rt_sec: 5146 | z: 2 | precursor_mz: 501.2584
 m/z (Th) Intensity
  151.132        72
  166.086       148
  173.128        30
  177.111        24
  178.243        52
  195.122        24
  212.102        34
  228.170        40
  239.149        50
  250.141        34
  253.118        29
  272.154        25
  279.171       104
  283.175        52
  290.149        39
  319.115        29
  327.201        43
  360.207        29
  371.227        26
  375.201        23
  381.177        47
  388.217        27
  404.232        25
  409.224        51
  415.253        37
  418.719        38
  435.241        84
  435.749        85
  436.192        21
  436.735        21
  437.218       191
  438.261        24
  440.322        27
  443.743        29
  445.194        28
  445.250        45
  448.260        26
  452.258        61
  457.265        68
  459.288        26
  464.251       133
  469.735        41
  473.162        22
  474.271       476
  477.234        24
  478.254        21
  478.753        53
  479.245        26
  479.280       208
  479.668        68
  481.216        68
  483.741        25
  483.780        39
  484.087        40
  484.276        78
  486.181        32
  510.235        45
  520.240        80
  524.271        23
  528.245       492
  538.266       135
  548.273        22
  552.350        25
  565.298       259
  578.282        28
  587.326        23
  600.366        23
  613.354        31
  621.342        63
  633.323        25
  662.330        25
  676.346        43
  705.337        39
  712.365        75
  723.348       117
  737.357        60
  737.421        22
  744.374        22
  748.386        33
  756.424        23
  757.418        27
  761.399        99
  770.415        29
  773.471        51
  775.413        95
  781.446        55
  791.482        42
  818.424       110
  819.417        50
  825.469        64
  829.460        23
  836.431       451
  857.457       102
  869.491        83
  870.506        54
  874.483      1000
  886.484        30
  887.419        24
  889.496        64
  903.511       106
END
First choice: AAFFTGQIF - high
Modified residues: none; Elemental formula: C50H68N10O12; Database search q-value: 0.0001; From protein: Krev interaction trapped protein 1 (KRIT1, O00522); Residues: 637-645; Species: Homo sapiens
What each peak is: y1 at 166.086 | y2 at 279.171 | y4 at 464.251 | y5 at 565.298 | y6 at 712.365 | b3 at 290.149 | b4 at 437.218 | b5 at 538.266 | b7 at 723.348 | b8 at 836.431 | y5-NH3 at 548.273 | b7-H2O at 705.337 | b8-H2O at 818.424 | a4 at 409.224

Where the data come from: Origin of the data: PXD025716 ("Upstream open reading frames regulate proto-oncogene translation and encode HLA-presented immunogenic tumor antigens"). The sample was sourced from Homo sapiens. Recorded for this sample: material: CD34-enriched hematopoietic progenitor cells from mobilized blood; clinical group: benign (no hematological malignancy); extract: HLA class I peptides (W6/32 immunoaffinity); method: nano-LC-MS/MS, Orbitrap Fusion Lumos, CID, positive. No protease was used to prepare these peptides. For these spectra the fragmentation method was CID.